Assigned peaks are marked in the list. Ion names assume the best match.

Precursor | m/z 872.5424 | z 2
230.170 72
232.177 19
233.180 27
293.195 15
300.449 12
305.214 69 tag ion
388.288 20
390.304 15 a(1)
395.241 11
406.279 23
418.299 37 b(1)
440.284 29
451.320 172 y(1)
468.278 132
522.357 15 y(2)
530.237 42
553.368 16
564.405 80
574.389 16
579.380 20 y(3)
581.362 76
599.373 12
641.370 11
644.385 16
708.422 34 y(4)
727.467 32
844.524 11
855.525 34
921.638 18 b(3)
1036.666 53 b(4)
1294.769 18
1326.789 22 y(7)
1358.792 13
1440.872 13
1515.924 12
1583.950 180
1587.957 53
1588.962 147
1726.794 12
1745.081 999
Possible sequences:
1. [TMTpro]-IAK[TMTpro]DEGAK[TMTpro], high, 90%
PTMs: a TMTpro tag on the N-terminus, a TMTpro tag on K3 and a TMTpro tag on K8
Elemental formula: C59[13C]21H137N13[15N]6O22
Precursor error: -0.6 ppm
Explained intensity: 17%
Backbone bonds with an ion: 6 of 7
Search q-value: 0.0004
Taxon: Homo sapiens
Order not shown by the fragments: A2-K3

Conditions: Sample from Homo sapiens. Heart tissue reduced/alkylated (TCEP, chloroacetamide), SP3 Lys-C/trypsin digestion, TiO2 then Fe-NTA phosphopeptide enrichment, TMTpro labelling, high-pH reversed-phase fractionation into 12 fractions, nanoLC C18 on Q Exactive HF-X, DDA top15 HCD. Proteins were subjected to digestion with trypsin. Spectra from Q Exactive HF-X. The peak lists were processed by MaxQuant, which moves fragments of known charge to their 1+ m/z.